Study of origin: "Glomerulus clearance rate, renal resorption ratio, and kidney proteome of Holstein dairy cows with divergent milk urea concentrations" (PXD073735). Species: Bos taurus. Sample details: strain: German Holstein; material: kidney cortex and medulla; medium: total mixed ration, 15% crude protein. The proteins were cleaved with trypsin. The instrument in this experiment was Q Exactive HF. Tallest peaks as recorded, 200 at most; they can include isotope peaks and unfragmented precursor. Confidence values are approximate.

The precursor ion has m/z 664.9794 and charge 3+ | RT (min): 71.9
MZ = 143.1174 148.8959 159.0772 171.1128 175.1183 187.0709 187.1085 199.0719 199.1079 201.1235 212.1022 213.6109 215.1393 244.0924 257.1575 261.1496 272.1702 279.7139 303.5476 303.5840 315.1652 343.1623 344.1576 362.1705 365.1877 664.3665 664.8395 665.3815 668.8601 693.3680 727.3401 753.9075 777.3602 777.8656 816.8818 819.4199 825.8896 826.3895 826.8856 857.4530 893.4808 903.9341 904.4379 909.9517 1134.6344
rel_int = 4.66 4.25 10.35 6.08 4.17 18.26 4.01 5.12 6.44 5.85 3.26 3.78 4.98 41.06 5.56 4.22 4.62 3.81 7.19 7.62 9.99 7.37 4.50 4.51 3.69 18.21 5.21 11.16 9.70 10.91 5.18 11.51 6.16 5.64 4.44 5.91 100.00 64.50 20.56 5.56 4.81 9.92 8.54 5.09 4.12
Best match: DAGVPTYMYEFQYRPR, 0.90
Modified residues: none | Molecular formula: C91H129N23O26S | Precursor mass error: -1.8 ppm | Source protein: Carboxylic ester hydrolase (BREH1, F6RL89) | Position in protein: 439-454 | Organism: Bos taurus | Order not fixed by the main ion series: D1-A2, T6-R14
Peak labels:
ion	m/z
y1+	175.1183
y2+	272.1702
y11++	777.3602
y12++	825.8896
y14++	903.9341
b2+	187.0709
b3+	244.0924
b4+	343.1623
y12-H2O++	816.8818
a2+	159.0772
a4+	315.1652
internal PT-CO	171.1128
internal PT	199.1079
internal PTY-H2O	344.1576
internal PTY	362.1705
y11++ isotope	777.8656
y12++ isotope	826.3895
y12++ 2nd isotope	826.8856
y14++ isotope	904.4379